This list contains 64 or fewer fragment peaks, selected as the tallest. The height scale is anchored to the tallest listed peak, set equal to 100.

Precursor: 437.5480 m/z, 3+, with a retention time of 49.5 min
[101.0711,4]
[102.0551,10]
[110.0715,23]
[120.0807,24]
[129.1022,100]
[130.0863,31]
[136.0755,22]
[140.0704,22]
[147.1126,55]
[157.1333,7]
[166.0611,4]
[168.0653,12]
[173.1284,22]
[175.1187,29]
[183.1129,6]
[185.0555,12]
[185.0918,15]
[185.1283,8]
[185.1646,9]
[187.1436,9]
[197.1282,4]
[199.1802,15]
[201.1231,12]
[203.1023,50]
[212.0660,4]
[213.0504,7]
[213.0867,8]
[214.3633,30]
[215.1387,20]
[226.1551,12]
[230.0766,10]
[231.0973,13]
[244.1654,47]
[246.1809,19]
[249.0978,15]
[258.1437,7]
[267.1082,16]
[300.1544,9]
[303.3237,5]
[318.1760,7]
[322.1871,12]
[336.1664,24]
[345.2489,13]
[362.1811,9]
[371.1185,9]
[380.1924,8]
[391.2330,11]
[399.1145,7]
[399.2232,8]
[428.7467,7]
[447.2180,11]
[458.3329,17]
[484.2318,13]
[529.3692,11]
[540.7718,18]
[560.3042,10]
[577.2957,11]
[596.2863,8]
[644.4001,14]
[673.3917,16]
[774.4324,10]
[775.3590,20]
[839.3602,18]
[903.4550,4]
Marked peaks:
y(1)+ +K: 147.1126
y(2)+ +P: 244.1654
y(3)+ +F: 391.2330
y(5)+ +GE: 577.2957
y(7)+ +DM[+15.9949]: 839.3602
y(8)++ +K: 484.2318
y(9)++ +L: 540.7718
b(2)+ +TE: 231.0973
y(1)-H2O+: 129.1022
y(1)-NH3+: 130.0863
y(2)-H2O+: 226.1551
y(7)-CH4SO+: 775.3590
y(8)-CH4SO+: 903.4550
y(10)-H2O++: 596.2863
b(2)-H2O+: 213.0867
a(2)+: 203.1023
immonium E: 102.0551
immonium F: 120.0807
Top hit: TELKDM[+15.9949]GEFPK [99%]
Calculated monoisotopic mass: 1309.6224 Da
Explained intensity: 44%
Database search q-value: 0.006
Precursor neutral mass: 1309.622 Da
Order not fixed by the main ion series: T1-E2, D5-M6, G7-E8

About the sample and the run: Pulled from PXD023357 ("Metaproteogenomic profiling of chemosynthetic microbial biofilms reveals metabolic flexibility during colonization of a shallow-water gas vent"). Recorded for this sample: organism: microbial mat metagenome (Epsilon- and Gammaproteobacteria); material: filamentous microbial biofilm; setting: shallow-water marine gas vent, about 3 m depth; extract: total protein, Laemmli buffer and urea, in-gel trypsin digest; method: label-free nanoLC-MS/MS, C18, Q Exactive HF, data-dependent acquisition. Peptides were generated by digestion with trypsin.